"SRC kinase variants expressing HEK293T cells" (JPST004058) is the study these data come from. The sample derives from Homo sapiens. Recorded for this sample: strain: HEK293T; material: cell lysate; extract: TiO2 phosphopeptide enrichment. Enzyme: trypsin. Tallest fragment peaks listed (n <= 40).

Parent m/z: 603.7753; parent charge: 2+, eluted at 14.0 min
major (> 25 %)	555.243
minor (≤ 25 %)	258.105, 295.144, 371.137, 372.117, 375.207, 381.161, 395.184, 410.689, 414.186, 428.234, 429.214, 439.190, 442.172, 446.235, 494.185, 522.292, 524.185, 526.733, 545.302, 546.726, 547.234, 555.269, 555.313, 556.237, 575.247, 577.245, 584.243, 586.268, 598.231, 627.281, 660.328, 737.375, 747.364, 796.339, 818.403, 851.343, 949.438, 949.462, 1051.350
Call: EQMASDVANNK
Estimated probability: 99%
Molecular formula: C47H79N15O20S; Mass error: +1.2 ppm; Backbone bonds with an ion: 6 of 10; From protein: DNA (cytosine-5)-methyltransferase 3B (DNMT3B, Q9UBC3); Location: 418-428; Organism: Homo sapiens; Neutral mass: 1205.536 Da; Order not fixed by the main ion series: E1-Q2, A8-K11
Fragment assignments:
818.403 → y8
747.364 → y7
949.438 → y9
660.328 → y6
446.235 → y4
442.172 → b4-H2O
371.137 → b3-H2O
545.302 → y5
372.117 → b3-NH3
258.105 → b2